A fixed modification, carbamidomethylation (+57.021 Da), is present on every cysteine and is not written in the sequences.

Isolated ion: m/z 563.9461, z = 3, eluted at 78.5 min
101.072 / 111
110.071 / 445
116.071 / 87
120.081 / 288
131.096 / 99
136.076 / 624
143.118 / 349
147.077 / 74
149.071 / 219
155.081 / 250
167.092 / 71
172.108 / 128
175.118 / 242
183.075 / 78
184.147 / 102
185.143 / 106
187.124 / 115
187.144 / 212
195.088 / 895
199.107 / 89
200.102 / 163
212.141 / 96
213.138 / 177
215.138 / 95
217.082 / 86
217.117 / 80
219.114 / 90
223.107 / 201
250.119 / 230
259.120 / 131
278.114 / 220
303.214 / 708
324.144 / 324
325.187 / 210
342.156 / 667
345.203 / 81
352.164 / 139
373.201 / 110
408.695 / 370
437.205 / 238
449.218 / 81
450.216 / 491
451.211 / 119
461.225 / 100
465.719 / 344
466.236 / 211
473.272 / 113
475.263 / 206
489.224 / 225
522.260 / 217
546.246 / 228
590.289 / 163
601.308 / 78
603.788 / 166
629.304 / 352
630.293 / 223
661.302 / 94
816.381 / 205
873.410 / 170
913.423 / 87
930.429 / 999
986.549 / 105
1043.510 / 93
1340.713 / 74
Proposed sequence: QAGINYIGGPEDGDKR
Chance of being right: 0.95
Other possibilities: QAGINYLGGPEDGDKR (confidence 0.05)
The sequence fits with Ile and with Leu.
PTMs: none; Calculated mass: 1688.8118 Da; Precursor error: +2.8 ppm; Intensity explained: 49%; Backbone bonds with an ion: 10 of 15; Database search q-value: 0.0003
Interpreted peaks, taking the likeliest candidate:
101.072 / 111 = a1
110.071 / 445 = n/a
116.071 / 87 = n/a
120.081 / 288 = n/a
131.096 / 99 = n/a
136.076 / 624 = imm Y
143.118 / 349 = n/a
147.077 / 74 = n/a
149.071 / 219 = n/a
155.081 / 250 = GP internal
167.092 / 71 = n/a
172.108 / 128 = a2
175.118 / 242 = y1
183.075 / 78 = b2-NH3
184.147 / 102 = n/a
185.143 / 106 = n/a
187.124 / 115 = n/a
187.144 / 212 = n/a
195.088 / 895 = n/a
199.107 / 89 = n/a
200.102 / 163 = b2
212.141 / 96 = n/a
213.138 / 177 = n/a
215.138 / 95 = n/a
217.082 / 86 = n/a
217.117 / 80 = n/a
219.114 / 90 = n/a
223.107 / 201 = n/a
250.119 / 230 = NY-CO internal
259.120 / 131 = n/a
278.114 / 220 = NY internal
303.214 / 708 = y2
324.144 / 324 = n/a
325.187 / 210 = IGGP internal
342.156 / 667 = n/a
345.203 / 81 = n/a
352.164 / 139 = n/a
373.201 / 110 = n/a
408.695 / 370 = y7²⁺
437.205 / 238 = y8²⁺
449.218 / 81 = n/a
450.216 / 491 = n/a
451.211 / 119 = n/a
461.225 / 100 = n/a
465.719 / 344 = y9²⁺
466.236 / 211 = b5-H2O
473.272 / 113 = n/a
475.263 / 206 = y4
489.224 / 225 = n/a
522.260 / 217 = y10²⁺
546.246 / 228 = n/a
590.289 / 163 = y5
601.308 / 78 = n/a
603.788 / 166 = y11²⁺
629.304 / 352 = b6-H2O
630.293 / 223 = b6-NH3
661.302 / 94 = n/a
816.381 / 205 = y7
873.410 / 170 = y8
913.423 / 87 = n/a
930.429 / 999 = y9
986.549 / 105 = n/a
1043.510 / 93 = y10
1340.713 / 74 = n/a

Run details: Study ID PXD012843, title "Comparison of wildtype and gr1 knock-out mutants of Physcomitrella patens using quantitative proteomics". Source organism: Physcomitrium patens. The sample was digested using trypsin. Recorded with HCD fragmentation (instrument: Q Exactive).